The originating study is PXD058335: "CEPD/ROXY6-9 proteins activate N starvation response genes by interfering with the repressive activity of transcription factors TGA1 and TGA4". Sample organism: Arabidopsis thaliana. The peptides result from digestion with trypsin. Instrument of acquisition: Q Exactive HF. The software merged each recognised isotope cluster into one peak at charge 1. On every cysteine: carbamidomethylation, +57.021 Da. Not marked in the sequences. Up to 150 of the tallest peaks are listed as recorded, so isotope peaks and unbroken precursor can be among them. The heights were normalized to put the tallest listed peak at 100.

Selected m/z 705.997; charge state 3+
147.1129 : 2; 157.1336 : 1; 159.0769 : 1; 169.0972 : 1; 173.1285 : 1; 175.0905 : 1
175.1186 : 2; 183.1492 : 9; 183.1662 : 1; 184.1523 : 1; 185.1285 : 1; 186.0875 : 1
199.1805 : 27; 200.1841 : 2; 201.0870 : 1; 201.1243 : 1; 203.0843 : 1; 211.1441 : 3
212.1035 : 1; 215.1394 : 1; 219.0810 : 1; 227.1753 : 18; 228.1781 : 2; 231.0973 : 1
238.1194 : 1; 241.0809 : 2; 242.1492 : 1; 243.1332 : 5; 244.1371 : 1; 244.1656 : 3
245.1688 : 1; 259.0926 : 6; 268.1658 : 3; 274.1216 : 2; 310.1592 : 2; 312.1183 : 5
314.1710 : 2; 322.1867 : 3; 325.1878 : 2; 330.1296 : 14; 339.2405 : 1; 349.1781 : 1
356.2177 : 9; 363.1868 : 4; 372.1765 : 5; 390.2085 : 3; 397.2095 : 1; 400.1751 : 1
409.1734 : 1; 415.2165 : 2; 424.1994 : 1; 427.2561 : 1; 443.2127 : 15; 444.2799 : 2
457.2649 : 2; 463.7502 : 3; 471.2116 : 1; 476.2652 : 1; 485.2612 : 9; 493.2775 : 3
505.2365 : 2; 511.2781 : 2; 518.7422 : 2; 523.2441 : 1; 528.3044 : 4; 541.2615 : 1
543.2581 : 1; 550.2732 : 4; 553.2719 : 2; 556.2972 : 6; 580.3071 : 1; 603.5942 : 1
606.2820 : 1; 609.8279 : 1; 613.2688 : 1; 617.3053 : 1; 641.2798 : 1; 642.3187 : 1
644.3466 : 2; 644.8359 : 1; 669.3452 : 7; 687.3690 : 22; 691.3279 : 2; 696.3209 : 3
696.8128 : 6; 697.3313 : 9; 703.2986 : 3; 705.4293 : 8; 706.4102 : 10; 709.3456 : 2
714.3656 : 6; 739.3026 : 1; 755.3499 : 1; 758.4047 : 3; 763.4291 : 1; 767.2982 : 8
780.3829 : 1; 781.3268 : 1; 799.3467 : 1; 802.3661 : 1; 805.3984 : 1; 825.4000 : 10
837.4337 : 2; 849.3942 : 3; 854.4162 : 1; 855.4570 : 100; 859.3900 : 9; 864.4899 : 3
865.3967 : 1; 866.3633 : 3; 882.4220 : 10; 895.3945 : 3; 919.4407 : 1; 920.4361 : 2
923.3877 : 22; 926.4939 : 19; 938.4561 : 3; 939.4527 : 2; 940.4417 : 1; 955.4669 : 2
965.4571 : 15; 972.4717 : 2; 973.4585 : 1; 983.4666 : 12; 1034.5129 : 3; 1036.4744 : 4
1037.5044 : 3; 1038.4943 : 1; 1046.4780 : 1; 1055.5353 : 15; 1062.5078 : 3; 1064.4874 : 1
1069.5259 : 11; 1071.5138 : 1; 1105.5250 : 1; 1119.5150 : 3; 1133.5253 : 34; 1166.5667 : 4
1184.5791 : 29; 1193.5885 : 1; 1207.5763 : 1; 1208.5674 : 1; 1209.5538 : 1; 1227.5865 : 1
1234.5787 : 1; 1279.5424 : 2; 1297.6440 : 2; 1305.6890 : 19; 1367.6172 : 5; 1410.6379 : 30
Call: AIHGGNFQGTPIGVS(+27.99)M(+15.99)DNTR (confidence 0.90)
Mods: formylation on S15 and oxidation on M16
Elemental formula: C88H138N28O31S
Matched intensity: 23%
Bonds covered: 14 of 19
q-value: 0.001
Peak assignments: 157.13 = a2+; 175.12 = y1+; 185.13 = b2+; 268.17 = int. PIG; 322.19 = b3+; 349.18 = b7++; 390.21 = y3+; 505.24 = y4+; 518.74 = y9++; 550.27 = b6+; 617.31 = b13-NH3++; 703.30 = y6-CH4SO+; 767.30 = y6+; 802.37 = y7-CH4SO+; 825.40 = b8+; 859.39 = y8-CH4SO+; 865.40 = b9-NH3+; 866.36 = y7+; 882.42 = b9+; 923.39 = y8+; 965.46 = b10-H2O+; 972.47 = y9-CH4SO+; 983.47 = b10+; 1036.47 = y9+; 1062.51 = b11-H2O+; 1069.53 = y10-CH4SO+; 1133.53 = y10+; 1234.58 = y11+